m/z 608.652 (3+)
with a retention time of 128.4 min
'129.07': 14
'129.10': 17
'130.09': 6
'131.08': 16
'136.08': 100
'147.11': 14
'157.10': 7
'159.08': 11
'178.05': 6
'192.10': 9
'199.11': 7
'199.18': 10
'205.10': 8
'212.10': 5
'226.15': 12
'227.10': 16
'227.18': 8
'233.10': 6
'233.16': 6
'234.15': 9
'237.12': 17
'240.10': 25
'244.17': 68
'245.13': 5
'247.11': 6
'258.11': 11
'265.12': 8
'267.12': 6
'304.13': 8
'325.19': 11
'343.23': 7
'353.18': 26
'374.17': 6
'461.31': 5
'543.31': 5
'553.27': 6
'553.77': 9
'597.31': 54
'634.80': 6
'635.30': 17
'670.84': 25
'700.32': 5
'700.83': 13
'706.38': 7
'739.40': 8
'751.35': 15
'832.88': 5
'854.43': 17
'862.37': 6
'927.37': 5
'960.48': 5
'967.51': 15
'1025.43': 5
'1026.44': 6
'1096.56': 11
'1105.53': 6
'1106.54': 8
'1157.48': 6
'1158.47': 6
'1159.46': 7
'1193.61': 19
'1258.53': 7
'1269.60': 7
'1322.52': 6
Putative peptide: EQLIFPEIDYDKVSK 0.99
Modified residues: none | Elemental formula: C84H130N18O27 | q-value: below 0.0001 | Protein: Large ribosomal subunit protein uL5 (rplE, Q99S33) | Location: 134-148 | Species: Staphylococcus aureus | Order not fixed by the main ion series: E1-Q2, Y10-D11, K12-V13
Interpreted peaks:
136.08  Y immonium
597.31  y10^2
353.18  b3-H2O
670.84  y11^2
240.10  b2-H2O
1193.61  y10
129.10  y1-H2O
854.43  y7
227.10  int. PE
967.51  y8
147.11  y1
258.11  b2
1096.56  y9
199.18  int. LI-CO
234.15  y2
739.40  y6
227.18  int. LI
199.11  int. PE-CO
374.17  int. FPE
130.09  y1-NH3
461.31  y4
245.13  int. FP
Probably co-isolated: GTYTMYFDHYAEVPK (3+, m/z 607.94): b2 159.08, y2 244.17, y3 343.23, y5 543.31, y6 706.38, y9 1105.53

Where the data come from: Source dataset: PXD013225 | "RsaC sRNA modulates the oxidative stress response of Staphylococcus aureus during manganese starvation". The origin of the sample is Staphylococcus aureus. Conditions of this sample: material: cytoplasmic proteins; method: label-free nanoLC-MS/MS. The proteins were cleaved with trypsin.